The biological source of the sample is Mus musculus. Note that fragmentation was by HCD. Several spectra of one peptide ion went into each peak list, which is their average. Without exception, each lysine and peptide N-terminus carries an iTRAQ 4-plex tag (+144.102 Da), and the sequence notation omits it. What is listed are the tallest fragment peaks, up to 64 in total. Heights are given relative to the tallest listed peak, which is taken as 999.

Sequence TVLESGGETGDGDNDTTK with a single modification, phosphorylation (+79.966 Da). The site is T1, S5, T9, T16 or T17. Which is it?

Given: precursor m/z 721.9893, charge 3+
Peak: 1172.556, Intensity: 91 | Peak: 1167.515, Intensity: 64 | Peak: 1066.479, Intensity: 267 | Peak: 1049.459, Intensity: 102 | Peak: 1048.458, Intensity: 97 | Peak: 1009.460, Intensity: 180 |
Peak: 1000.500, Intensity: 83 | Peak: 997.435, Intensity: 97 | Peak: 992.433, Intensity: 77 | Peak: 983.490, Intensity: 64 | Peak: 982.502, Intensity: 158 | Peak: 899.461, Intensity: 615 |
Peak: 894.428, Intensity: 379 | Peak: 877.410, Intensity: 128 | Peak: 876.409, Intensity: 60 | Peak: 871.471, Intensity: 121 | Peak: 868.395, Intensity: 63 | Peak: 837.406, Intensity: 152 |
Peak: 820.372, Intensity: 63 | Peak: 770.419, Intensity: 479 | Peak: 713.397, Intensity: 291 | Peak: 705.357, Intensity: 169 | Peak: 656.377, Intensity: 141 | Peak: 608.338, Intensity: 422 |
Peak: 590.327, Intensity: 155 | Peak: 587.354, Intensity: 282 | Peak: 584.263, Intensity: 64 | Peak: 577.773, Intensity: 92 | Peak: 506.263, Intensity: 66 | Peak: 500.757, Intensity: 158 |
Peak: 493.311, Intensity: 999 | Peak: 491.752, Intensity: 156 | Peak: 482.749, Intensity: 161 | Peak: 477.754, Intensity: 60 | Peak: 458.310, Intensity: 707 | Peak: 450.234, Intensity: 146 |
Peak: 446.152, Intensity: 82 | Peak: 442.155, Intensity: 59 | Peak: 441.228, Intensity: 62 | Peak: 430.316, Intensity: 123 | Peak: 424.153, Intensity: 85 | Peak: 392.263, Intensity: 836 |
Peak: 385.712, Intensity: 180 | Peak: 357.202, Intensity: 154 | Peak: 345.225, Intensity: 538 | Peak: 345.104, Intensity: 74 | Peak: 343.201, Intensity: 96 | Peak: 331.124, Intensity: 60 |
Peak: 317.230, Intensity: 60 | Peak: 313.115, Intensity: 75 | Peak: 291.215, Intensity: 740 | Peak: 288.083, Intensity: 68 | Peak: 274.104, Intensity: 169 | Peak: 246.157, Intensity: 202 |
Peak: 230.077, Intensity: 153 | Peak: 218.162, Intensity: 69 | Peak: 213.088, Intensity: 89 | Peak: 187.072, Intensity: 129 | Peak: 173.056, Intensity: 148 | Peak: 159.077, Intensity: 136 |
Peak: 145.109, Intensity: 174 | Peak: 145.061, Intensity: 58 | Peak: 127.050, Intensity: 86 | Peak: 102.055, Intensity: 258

S5 is the modified position, so the peptide reads TVLES(+79.97)GGETGDGDNDTTK. Ion evidence (b2 at 345.225, b3 at 458.310 and b4 at 587.354) fits S5, not T1. A modification at S5 accounts for y10(2+) at 584.263, b8 at 997.435 and y10 at 1167.515, whereas one at T9 does not. The ions y3 at 493.311, y4 at 608.338 and y7 at 894.428 fit S5 and not T16.

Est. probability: 99%
Assignments:
ion	m/z
y1	291.215
y2	392.263
y3	493.311
y4	608.338
y6	837.406
y7	894.428
y8	1009.460
y9	1066.479
y10	1167.515
y10(2+)	584.263
b1	246.157
b2	345.225
b3	458.310
b4	587.354
b7	868.395
b8	997.435
y4-18	590.327
y5-17	705.357
y7-17	877.410
y8-17	992.433
y9-18	1048.458
y9-17	1049.459
b5-98	656.377
b6-98	713.397
b7-98	770.419
b8-98	899.461
b9-98	1000.500
b11-98	1172.556
a1	218.162
a2	317.230
a3	430.316
internal GD-28	145.061
internal TG	159.077
internal GD	173.056
internal GE	187.072
internal DN	230.077
internal TGD	274.104
internal DGD	288.083
internal NDT-18	313.115
internal NDT	331.124
internal DND	345.104
internal DNDT	446.152
imm E	102.055
whole tag	145.109